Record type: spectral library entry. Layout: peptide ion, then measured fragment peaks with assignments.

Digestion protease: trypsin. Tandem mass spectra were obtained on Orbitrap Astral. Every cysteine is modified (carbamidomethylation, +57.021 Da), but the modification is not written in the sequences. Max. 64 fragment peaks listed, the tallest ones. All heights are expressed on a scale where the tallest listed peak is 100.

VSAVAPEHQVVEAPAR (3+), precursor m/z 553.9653
159.113 30 a2
169.097 26 b2-H2O
176.020 41
178.053 61
187.107 26 b2
194.030 21
212.040 100
214.036 18
240.133 44 b3-H2O
258.144 27 b3
260.040 22
414.245 27 y4
471.074 56
473.069 40
503.774 34 y9²⁺
543.287 19 y5
616.821 52 y11²⁺
642.354 21 y6
652.340 50 y12²⁺
737.391 43 y14²⁺
780.910 31 y15²⁺
Estimated confidence: secure

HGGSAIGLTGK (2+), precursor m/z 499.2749
110.071 100 immonium H
129.102 35 y1-H2O
130.086 16 y1-NH3
131.118 27
136.076 14
147.113 31 y1
167.092 9 a2
175.119 11
195.087 30 b2
202.082 17 internal GGS
204.134 46 y2
216.098 9 internal GSA
242.150 11 internal AIG
273.119 11 internal GGSA
305.182 40 y3
392.164 13 b5-H2O
405.726 22
410.178 9 b5
432.737 11
433.233 14
475.287 15 y5
477.761 11
480.771 8
490.268 36 p-H2O²⁺
523.262 11 b6
558.324 23
560.329 20
580.283 25 b7
588.371 9 y6
611.326 11
640.326 11
693.368 19 b8
724.397 12
753.425 16
754.427 38
794.427 10
795.430 11
803.460 13 y9
860.482 48 y10
865.461 17
869.330 15
Estimated confidence: secure

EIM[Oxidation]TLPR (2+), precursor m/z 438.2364
129.102 19
136.075 12
175.119 30 y1
197.128 56
215.138 64 a2
225.123 15 b2-H2O
243.133 15 b2
249.090 14 internal M[Oxidation]T
255.144 14 y2-NH3
262.654 13
272.171 100 y2
308.167 22 y5-H2O²⁺
372.158 43 b3-H2O
385.255 39 y3
397.733 18
405.227 16
440.096 29
440.220 18
455.194 19
473.205 14 b4-H2O
486.302 86 y4
569.340 36 y5-CH4SO
633.339 34 y5
Estimated confidence: secure

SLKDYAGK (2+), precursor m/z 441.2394
129.102 57 y1-H2O
130.086 13 y1-NH3
136.075 2 immonium Y
147.112 13 y1
173.128 100 a2
175.118 4
186.123 5 y2-H2O
201.123 18 b2
204.134 17 y2
242.186 3 internal LK
244.129 2 internal KD
275.171 9 y3
297.156 2
325.679 2
332.668 12 y6-NH3²⁺
341.181 31 y6²⁺
350.134 2 internal DYA
368.812 2
372.067 2
374.067 2
395.202 3
397.723 16 y7²⁺
400.144 3
407.153 2 internal DYAG
409.150 3
432.735 2
438.234 16 y4
443.040 26
444.244 7 b4
478.228 6 internal KDYA
510.229 3
535.249 4 y5-H2O
553.260 37 y5
607.308 2 b5
608.309 2
663.344 5 y6-H2O
678.343 4 b6
681.355 70 y6
735.365 4 b7
753.384 2
794.441 4 y7
Estimated confidence: secure